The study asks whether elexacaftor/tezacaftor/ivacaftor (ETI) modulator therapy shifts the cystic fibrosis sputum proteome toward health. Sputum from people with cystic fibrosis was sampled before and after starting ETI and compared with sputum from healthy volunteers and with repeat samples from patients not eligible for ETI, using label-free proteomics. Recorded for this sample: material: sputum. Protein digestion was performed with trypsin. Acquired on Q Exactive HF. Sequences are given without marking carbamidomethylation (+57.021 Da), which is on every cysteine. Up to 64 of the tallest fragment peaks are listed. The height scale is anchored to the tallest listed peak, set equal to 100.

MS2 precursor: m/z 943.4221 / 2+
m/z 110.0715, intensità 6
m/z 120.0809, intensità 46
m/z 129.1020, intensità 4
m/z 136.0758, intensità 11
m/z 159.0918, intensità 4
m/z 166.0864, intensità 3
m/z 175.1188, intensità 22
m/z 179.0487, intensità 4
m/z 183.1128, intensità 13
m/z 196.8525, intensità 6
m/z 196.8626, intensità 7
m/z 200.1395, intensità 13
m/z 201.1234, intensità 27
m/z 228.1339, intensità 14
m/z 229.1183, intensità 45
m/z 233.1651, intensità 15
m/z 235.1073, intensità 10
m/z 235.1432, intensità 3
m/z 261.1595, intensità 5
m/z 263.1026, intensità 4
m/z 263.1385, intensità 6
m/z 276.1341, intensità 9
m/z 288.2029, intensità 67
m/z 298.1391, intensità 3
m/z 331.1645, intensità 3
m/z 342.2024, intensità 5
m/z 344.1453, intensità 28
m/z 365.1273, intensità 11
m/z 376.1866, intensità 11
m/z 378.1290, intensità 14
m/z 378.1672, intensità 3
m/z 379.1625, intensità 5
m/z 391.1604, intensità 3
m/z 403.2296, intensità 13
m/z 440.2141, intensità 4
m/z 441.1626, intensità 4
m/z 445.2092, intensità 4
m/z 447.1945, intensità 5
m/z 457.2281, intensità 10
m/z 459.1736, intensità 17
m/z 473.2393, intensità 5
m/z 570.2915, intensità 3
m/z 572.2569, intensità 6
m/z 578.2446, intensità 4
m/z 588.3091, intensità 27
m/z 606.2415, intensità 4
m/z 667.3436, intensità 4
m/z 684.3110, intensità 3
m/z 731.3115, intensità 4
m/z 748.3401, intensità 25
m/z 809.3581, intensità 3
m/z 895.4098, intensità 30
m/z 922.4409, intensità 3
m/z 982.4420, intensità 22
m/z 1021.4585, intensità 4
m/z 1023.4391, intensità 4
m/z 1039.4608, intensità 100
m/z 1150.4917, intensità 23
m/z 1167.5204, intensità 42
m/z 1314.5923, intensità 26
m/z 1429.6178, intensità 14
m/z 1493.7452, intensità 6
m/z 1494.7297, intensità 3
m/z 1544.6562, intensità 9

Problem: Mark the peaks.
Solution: 175.12 = y1, 288.20 = y2, 403.23 = y3, 588.31 = y5, 748.34 = y6, 895.41 = y7, 982.44 = y8, 1039.46 = y9, 1167.52 = y10, 1314.59 = y11, 1429.62 = y12, 1544.66 = y13, 229.12 = b2, 342.20 = b3, 457.23 = b4, 572.26 = b5, 731.31 = y6-NH3, 1021.46 = y9-H2O, 1150.49 = y10-NH3, 201.12 = a2, 235.11 = SF internal, 263.10 = DF internal, 276.13 = FQ internal, 344.15 = DLD internal, 365.13 = FCG internal, 378.13 = DDF internal, 391.16 = DFQ internal, 459.17 = DLDD internal, 120.08 = imm F

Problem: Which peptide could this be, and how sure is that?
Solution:
* LDLDDFQGSFCGQDLR (confidence 99%)

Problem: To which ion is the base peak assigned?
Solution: m/z 1039.4608 is due to y9, that is, the last 9 residues (GSFCGQDLR), charge 1+.